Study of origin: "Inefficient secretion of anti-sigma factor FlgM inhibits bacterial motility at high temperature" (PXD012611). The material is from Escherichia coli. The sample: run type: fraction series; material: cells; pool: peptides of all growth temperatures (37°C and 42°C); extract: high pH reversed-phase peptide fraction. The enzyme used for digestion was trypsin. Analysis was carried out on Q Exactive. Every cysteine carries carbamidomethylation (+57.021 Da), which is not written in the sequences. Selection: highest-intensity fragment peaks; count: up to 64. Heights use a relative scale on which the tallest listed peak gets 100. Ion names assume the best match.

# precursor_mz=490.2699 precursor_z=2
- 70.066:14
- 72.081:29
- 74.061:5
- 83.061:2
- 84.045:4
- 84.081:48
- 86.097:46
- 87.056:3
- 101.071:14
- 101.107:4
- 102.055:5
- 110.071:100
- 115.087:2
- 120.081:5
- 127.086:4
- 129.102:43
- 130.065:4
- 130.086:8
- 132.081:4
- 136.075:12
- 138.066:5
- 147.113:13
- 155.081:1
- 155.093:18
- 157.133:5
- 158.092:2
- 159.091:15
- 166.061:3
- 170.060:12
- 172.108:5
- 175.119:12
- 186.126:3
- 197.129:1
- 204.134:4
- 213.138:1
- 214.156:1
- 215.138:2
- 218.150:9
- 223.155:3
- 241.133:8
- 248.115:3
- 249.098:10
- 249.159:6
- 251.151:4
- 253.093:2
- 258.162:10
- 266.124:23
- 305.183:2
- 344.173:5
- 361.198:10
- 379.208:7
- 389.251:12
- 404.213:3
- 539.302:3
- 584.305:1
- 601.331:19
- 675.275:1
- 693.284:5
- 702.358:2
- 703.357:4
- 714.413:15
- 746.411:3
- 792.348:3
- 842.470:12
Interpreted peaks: 175.12 [y1 +R]; 389.25 [y3 +TI]; 601.33 [y5 +PD]; 714.41 [y6 +I]; 842.47 [y7 +Q]; 266.12 [b2 +HQ]; 379.21 [b3 +I]; 158.09 [y1-NH3]; 584.31 [y5-NH3]; 248.12 [b2-H2O]; 249.10 [b2-NH3]; 361.20 [b3-H2O]; 197.13 [internal-TI-H2O]; 215.14 [internal-TI]; 70.07 [immonium P]; 74.06 [immonium T]; 84.05 [immonium Q-NH3]; 86.10 [immonium L/I]; 101.07 [immonium Q]; 110.07 [immonium H]
Peptide matches:
* HQIPDTIR - secure, 99%
Modifications: none
Formula: C42H70N14O13
Precursor mass error: +0.6 ppm
Backbone bonds with an ion: 5 of 7
Order not fixed by the main ion series: P4-D5, T6-I7